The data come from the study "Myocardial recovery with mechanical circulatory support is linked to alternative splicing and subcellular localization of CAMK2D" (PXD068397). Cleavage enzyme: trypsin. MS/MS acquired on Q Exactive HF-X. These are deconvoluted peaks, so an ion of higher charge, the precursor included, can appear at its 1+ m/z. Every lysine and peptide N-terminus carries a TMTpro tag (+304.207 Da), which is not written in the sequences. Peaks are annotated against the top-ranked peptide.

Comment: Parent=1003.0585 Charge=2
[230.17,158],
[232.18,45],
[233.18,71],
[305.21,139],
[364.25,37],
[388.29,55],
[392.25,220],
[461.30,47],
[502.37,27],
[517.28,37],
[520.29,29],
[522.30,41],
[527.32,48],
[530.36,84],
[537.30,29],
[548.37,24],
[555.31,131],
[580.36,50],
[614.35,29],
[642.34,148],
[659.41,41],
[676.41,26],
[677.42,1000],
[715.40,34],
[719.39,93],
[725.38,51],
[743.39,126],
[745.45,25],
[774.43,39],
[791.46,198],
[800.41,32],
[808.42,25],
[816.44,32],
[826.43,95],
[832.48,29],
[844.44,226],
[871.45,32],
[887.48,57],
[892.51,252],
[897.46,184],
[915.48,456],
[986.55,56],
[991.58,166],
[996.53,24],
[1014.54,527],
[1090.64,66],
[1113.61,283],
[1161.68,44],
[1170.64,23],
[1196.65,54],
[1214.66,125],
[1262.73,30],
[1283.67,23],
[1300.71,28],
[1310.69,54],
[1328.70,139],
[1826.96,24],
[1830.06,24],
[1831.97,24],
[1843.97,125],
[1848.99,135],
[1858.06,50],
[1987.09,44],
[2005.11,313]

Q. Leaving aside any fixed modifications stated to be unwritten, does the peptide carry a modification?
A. No reportable modification.

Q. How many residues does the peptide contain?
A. Residue count: 13.

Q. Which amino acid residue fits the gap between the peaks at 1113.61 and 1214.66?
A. The separation is 101.05, consistent with threonine (T) at residue mass 101.05.

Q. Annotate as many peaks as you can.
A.
y2 580.36
y3 677.42
y4 791.46
y5 892.51
y6 991.58
y7 1090.64
y8 1161.68
y9 1262.73
b1 392.25
b2 555.31
b3 642.34
b4 743.39
b5 844.44
b6 915.48
b7 1014.54
b8 1113.61
b9 1214.66
b10 1328.70
b12 1858.06
y3-H2O 659.41
y4-NH3 774.43
b2-H2O 537.30
b4-H2O 725.38
b5-H2O 826.43
b6-H2O 897.46
b7-H2O 996.53
b9-H2O 1196.65
b10-H2O 1310.69
a1 364.25
a2 527.32
a3 614.35
a4 715.40
a5 816.44
a6 887.48
a7 986.55
a10 1300.71
a12 1830.06
p 2005.11
PK-CO internal 502.37
PK internal 530.36
TNPK internal 745.45
intact tag 305.21

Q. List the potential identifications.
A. SYSTTAVVTNPKE (0.99)

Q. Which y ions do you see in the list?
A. y2, y3, y4, y5, y6, y7, y8 and y9.

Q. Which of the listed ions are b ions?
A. b1, b2, b3, b4, b5, b6, b7, b8, b9, b10 and b12.

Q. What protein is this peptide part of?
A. Transthyretin (TTR, P02766), residues 135 to 147.